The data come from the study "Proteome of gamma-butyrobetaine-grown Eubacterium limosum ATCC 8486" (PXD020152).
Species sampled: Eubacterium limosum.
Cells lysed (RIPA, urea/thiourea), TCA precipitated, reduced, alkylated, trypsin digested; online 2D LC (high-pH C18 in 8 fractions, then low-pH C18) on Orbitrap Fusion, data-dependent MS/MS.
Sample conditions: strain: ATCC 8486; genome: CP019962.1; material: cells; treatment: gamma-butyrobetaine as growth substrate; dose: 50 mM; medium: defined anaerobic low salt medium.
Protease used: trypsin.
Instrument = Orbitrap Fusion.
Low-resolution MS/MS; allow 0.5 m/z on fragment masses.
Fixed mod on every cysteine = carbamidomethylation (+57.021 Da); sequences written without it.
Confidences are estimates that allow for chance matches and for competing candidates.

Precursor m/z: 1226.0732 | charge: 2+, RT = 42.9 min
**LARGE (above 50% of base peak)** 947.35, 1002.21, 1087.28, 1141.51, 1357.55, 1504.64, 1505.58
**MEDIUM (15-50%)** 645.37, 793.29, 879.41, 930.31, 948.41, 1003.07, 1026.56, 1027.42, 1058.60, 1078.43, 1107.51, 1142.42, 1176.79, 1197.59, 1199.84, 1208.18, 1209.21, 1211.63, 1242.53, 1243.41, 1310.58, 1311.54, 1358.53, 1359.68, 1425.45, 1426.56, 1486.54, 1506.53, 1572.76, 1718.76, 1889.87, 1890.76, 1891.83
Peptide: DYGLLGDNVFDTDFSFDLEIR
Estimated confidence: confident
Could also be: nothing close
Modified residues: none; Error: +1.7 ppm; Matched intensity: 74%; Bond coverage: 11 of 20; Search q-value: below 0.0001; Protein: NADH dehydrogenase (B2M23_11930, A0AAC9QUJ7); Location: 258-278; Precursor neutral mass: 2450.132 Da
Marked peaks:
645.37,y5
793.29,y13-18^2+
879.41,y7
930.31,b9-17
947.35,b9
948.41,b9 M+1
1002.21,y17^2+
1026.56,y8
1027.42,y8 M+1
1058.60,y18^2+
1087.28,y19^2+
1141.51,y9
1142.42,y9 M+1
1242.53,y10
1243.41,y10 M+1
1310.58,b12
1311.54,b12 M+1
1357.55,y11
1358.53,y11 M+1
1425.45,b13
1486.54,y12-18
1504.64,y12
1505.58,y12 M+1
1572.76,b14
1889.87,y16
1890.76,y16 M+1